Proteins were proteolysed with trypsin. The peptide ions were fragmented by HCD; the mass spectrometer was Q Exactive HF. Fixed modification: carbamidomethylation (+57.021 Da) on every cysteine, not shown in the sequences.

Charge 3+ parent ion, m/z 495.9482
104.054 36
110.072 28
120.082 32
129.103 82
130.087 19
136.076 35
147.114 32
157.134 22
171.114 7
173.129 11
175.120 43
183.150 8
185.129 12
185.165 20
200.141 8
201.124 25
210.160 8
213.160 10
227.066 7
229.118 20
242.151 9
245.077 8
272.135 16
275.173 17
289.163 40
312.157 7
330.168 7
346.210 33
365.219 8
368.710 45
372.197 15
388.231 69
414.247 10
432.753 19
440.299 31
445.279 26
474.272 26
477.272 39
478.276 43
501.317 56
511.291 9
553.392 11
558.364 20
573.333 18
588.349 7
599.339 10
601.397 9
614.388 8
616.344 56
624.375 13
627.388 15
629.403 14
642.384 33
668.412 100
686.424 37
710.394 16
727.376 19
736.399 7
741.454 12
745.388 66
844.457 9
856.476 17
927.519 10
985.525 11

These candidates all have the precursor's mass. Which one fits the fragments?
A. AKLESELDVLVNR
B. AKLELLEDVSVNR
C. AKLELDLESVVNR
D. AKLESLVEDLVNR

The answer is D. Matched b and y ions by option: 7 for A, 5 for B, 5 for C and 12 for D.

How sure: 98%
Peak assignments: 175.120: y1 | 200.141: b2 | 272.135: y2-NH3 | 289.163: y2 | 312.157: LES-H2O internal | 330.168: LES internal | 388.231: y3 | 501.317: y4 | 511.291: b5-H2O | 599.339: b11(2+) | 614.388: a6 | 616.344: y5 | 624.375: b6-H2O | 642.384: b6 | 727.376: y6-H2O | 741.454: b7 | 745.388: y6 | 844.457: y7 | 985.525: b9